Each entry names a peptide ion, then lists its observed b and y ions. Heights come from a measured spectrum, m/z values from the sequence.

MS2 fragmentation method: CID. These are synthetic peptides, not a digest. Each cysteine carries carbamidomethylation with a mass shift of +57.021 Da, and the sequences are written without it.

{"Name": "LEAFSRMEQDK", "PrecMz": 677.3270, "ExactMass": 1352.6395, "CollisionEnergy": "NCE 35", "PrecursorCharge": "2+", "peaks": [[243.13, 11, "b2"], [262.14, 7, "y2"], [314.17, 7, "b3"], [352.69, 1, "b6^2+"], [390.20, 5, "y3"], [418.21, 1, "b7^2+"], [447.21, 1, "y7^2+"], [461.24, 2, "b4"], [482.73, 1, "b8^2+"], [519.24, 6, "y4"], [520.75, 9, "y8^2+"], [548.27, 3, "b5"], [556.26, 100, "y9^2+"], [604.27, 4, "b10^2+"], [620.78, 18, "y10^2+"], [650.28, 18, "y5"], [704.37, 8, "b6"], [806.38, 5, "y6"], [835.41, 9, "b7"], [893.41, 17, "y7"], [964.46, 33, "b8"], [1040.48, 11, "y8"], [1092.51, 20, "b9"], [1111.52, 21, "y9"], [1207.54, 35, "b10"], [1240.56, 1, "y10"]]}

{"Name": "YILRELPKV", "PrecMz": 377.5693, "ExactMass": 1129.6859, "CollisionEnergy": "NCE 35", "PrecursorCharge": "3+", "peaks": [[118.09, 1, "y1"], [172.12, 1, "y3^2+"], [228.66, 1, "y4^2+"], [246.18, 1, "y2"], [273.67, 1, "b4^2+"], [277.15, 10, "b2"], [338.19, 1, "b5^2+"], [343.23, 8, "y3"], [371.23, 2, "y6^2+"], [390.24, 1, "b3"], [394.74, 1, "b6^2+"], [427.78, 100, "y7^2+"], [443.26, 1, "b7^2+"], [456.32, 1, "y4"], [484.32, 12, "y8^2+"], [507.31, 1, "b8^2+"], [546.34, 1, "b4"], [585.36, 1, "y5"], [675.38, 1, "b5"], [741.46, 1, "y6"], [788.47, 1, "b6"], [854.55, 1, "y7"], [885.52, 1, "b7"]]}

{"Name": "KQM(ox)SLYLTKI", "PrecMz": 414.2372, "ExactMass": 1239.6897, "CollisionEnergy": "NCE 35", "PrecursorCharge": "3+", "peaks": [[129.08, 6, "b2^2+"], [132.10, 7, "y1"], [181.13, 1, "y3^2+"], [237.67, 20, "y4^2+"], [246.12, 5, "b4^2+"], [257.16, 2, "b2"], [260.20, 8, "y2"], [302.66, 55, "b5^2+"], [319.20, 51, "y5^2+"], [361.24, 47, "y3"], [375.74, 29, "y6^2+"], [384.19, 74, "b6^2+"], [404.20, 3, "b3"], [419.26, 1, "y7^2+"], [440.73, 28, "b7^2+"], [474.33, 93, "y4"], [491.23, 41, "b4"], [491.26, 41, "b8^2+"], [555.30, 30, "b9^2+"], [556.80, 1, "y9^2+"], [604.31, 56, "b5"], [637.39, 100, "y5"], [750.48, 1, "y6"], [767.38, 16, "b6"], [837.51, 1, "y7"], [880.46, 1, "b7"], [981.51, 3, "b8"]]}

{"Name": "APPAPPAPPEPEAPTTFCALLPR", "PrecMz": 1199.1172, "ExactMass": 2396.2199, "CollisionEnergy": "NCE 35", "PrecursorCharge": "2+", "peaks": [[337.19, 1, "b4"], [385.26, 1, "y3"], [434.24, 1, "b5"], [498.34, 1, "y4"], [531.29, 1, "b6"], [569.38, 1, "y5"], [602.33, 6, "b7"], [623.83, 1, "y11^2+"], [699.38, 1, "b8"], [729.41, 1, "y6"], [736.88, 1, "y13^2+"], [796.44, 1, "b9"], [876.48, 1, "y7"], [898.46, 12, "y16^2+"], [925.48, 3, "b10"], [977.52, 1, "y8"], [982.50, 1, "y18^2+"], [1022.53, 1, "b11"], [1031.03, 100, "y19^2+"], [1066.55, 1, "y20^2+"], [1078.57, 1, "y9"], [1115.07, 8, "y21^2+"], [1151.57, 1, "b12"], [1163.60, 11, "y22^2+"], [1175.62, 3, "y10"], [1222.61, 1, "b13"], [1246.66, 2, "y11"], [1319.66, 1, "b14"], [1375.70, 1, "y12"], [1420.71, 1, "b15"], [1472.76, 7, "y13"], [1521.76, 1, "b16"], [1601.80, 1, "y14"], [1668.83, 1, "b17"], [1698.85, 1, "y15"], [1795.90, 14, "y16"], [1828.86, 1, "b18"], [1866.94, 1, "y17"], [1899.89, 1, "b19"], [1963.99, 2, "y18"]]}

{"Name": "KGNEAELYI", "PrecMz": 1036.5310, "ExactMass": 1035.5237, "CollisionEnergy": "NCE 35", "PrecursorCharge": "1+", "peaks": [[300.17, 1, "b3"], [408.25, 1, "y3"], [429.21, 3, "b4"], [500.25, 9, "b5"], [537.29, 1, "y4"], [608.33, 1, "y5"], [629.29, 25, "b6"], [742.37, 62, "b7"], [851.41, 1, "y7"], [905.44, 100, "b8"], [908.44, 1, "y8"]]}

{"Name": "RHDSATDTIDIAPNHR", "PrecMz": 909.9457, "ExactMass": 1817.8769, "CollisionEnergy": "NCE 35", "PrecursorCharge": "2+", "peaks": [[294.17, 3, "b2"], [312.18, 2, "y2"], [409.19, 20, "b3"], [468.26, 1, "y8^2+"], [496.23, 1, "b4"], [523.27, 7, "y4"], [556.75, 1, "b10^2+"], [567.26, 1, "b5"], [576.29, 1, "y10^2+"], [594.31, 9, "y5"], [613.29, 1, "b11^2+"], [648.81, 1, "b12^2+"], [668.31, 1, "b6"], [697.34, 1, "b13^2+"], [707.39, 100, "y6"], [754.36, 1, "b14^2+"], [763.37, 1, "y14^2+"], [783.34, 65, "b7"], [822.42, 7, "y7"], [831.90, 11, "y15^2+"], [884.39, 3, "b8"], [935.51, 2, "y8"], [997.47, 3, "b9"], [1036.55, 65, "y9"], [1112.50, 96, "b10"], [1151.58, 4, "y10"], [1225.58, 7, "b11"], [1252.63, 2, "y11"], [1296.62, 11, "b12"], [1323.67, 1, "y12"], [1393.67, 4, "b13"], [1410.70, 32, "y13"], [1507.71, 3, "b14"], [1525.72, 9, "y14"], [1644.77, 11, "b15"], [1662.78, 4, "y15"]]}

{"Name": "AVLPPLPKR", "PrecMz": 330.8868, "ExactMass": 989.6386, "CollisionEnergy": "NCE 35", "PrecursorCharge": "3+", "peaks": [[152.11, 1, "y2^2+"], [171.11, 15, "b2"], [175.12, 1, "y1"], [200.64, 1, "y3^2+"], [257.18, 1, "y4^2+"], [284.20, 3, "b3"], [303.21, 1, "y2"], [381.25, 1, "b4"], [400.27, 1, "y3"], [408.77, 1, "b8^2+"], [410.77, 100, "y7^2+"], [460.31, 3, "y8^2+"], [478.30, 1, "b5"], [513.35, 1, "y4"], [591.39, 1, "b6"], [610.40, 4, "y5"], [688.44, 1, "b7"], [707.46, 1, "y6"], [820.54, 1, "y7"]]}

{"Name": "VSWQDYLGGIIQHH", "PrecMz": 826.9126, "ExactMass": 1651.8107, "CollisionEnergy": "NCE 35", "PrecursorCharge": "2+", "peaks": [[293.14, 3, "y2"], [373.19, 1, "b3"], [381.21, 1, "y7^2+"], [421.19, 6, "y3"], [501.25, 3, "b4"], [519.28, 1, "y9^2+"], [534.28, 27, "y4"], [576.79, 2, "y10^2+"], [616.27, 10, "b5"], [640.82, 3, "y11^2+"], [647.36, 9, "y5"], [704.38, 26, "y6"], [733.86, 60, "y12^2+"], [749.38, 2, "b13^2+"], [761.41, 100, "y7"], [777.38, 25, "y13^2+"], [779.34, 8, "b6"], [874.49, 44, "y8"], [892.42, 10, "b7"], [949.44, 4, "b8"], [1006.46, 5, "b9"], [1037.55, 37, "y9"], [1119.55, 12, "b10"], [1152.58, 39, "y10"], [1232.63, 6, "b11"], [1280.64, 6, "y11"], [1360.69, 3, "b12"], [1466.72, 1, "y12"], [1497.75, 7, "b13"], [1553.75, 1, "y13"]]}

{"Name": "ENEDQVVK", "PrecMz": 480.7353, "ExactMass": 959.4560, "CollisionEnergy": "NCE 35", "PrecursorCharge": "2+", "peaks": [[147.11, 91, "y1"], [237.16, 1, "y4^2+"], [244.09, 13, "b2"], [246.18, 100, "y2"], [345.25, 87, "y3"], [359.19, 15, "y6^2+"], [373.14, 15, "b3"], [416.21, 22, "y7^2+"], [473.31, 46, "y4"], [488.16, 4, "b4"], [588.34, 76, "y5"], [616.22, 4, "b5"], [715.29, 8, "b6"], [717.38, 46, "y6"], [814.36, 23, "b7"], [831.42, 5, "y7"]]}

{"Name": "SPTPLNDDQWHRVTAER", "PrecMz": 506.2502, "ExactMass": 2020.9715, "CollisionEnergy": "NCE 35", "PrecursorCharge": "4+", "peaks": [[175.12, 1, "y1"], [185.09, 4, "b2"], [188.10, 1, "y3^2+"], [244.48, 1, "y6^3+"], [286.14, 2, "b3"], [288.16, 1, "y5^2+"], [290.16, 1, "y7^3+"], [304.16, 1, "y2"], [352.19, 1, "y8^3+"], [366.21, 2, "y6^2+"], [375.20, 4, "y3"], [383.19, 1, "b4"], [394.88, 3, "y9^3+"], [433.22, 7, "y10^3+"], [471.56, 1, "y11^3+"], [476.25, 2, "y4"], [483.23, 1, "b12^3+"], [496.28, 1, "b5"], [509.57, 1, "y12^3+"], [516.25, 1, "b13^3+"], [527.78, 5, "y8^2+"], [547.27, 7, "y13^3+"], [549.93, 1, "b14^3+"], [575.31, 1, "y5"], [579.62, 100, "y14^3+"], [591.81, 3, "y9^2+"], [610.32, 2, "b6"], [613.30, 30, "y15^3+"], [616.63, 2, "b16^3+"], [645.65, 3, "y16^3+"], [646.29, 2, "b11^2+"], [706.84, 1, "y11^2+"], [724.34, 1, "b12^2+"], [725.35, 1, "b7"], [731.42, 1, "y6"], [763.86, 4, "y12^2+"], [773.87, 1, "b13^2+"], [824.40, 1, "b14^2+"], [840.37, 1, "b8"], [919.45, 1, "y15^2+"], [968.43, 1, "b9"], [1154.51, 1, "b10"]]}

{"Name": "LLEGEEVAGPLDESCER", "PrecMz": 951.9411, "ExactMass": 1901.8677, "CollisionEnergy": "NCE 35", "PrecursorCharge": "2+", "peaks": [[304.16, 1, "y2"], [356.22, 1, "b3"], [413.24, 1, "b4"], [464.19, 2, "y3"], [503.22, 1, "y8^2+"], [531.73, 1, "y9^2+"], [542.28, 2, "b5"], [551.22, 7, "y4"], [567.25, 1, "y10^2+"], [671.32, 5, "b6"], [680.27, 9, "y5"], [681.30, 2, "y12^2+"], [745.83, 1, "y13^2+"], [770.39, 18, "b7"], [774.34, 3, "y14^2+"], [795.29, 10, "y6"], [838.86, 10, "y15^2+"], [841.43, 34, "b8"], [895.40, 1, "y16^2+"], [898.45, 21, "b9"], [908.38, 1, "y7"], [995.50, 1, "b10"], [1005.43, 41, "y8"], [1062.45, 100, "y9"], [1108.59, 4, "b11"], [1133.49, 63, "y10"], [1223.62, 4, "b12"], [1232.56, 15, "y11"], [1352.66, 3, "b13"], [1361.60, 7, "y12"], [1439.69, 1, "b14"], [1490.64, 1, "y13"], [1547.66, 3, "y14"], [1599.72, 1, "b15"], [1676.71, 1, "y15"], [1728.76, 1, "b16"]]}

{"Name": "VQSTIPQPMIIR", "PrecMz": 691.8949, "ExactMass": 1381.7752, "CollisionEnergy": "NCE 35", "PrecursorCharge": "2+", "peaks": [[228.13, 3, "b2"], [288.20, 2, "y2"], [315.17, 1, "b3"], [379.22, 1, "y6^2+"], [401.29, 5, "y3"], [416.21, 1, "b4"], [427.75, 2, "y7^2+"], [484.29, 1, "y8^2+"], [529.30, 23, "b5"], [532.33, 1, "y4"], [534.82, 1, "y9^2+"], [578.33, 2, "y10^2+"], [626.35, 1, "b6"], [629.38, 10, "y5"], [642.36, 2, "y11^2+"], [754.41, 2, "b7"], [757.44, 1, "y6"], [851.46, 1, "b8"], [854.49, 100, "y7"], [967.58, 4, "y8"], [982.50, 1, "b9"], [1068.62, 3, "y9"], [1095.59, 2, "b10"], [1155.66, 12, "y10"], [1208.67, 1, "b11"], [1283.71, 1, "y11"]]}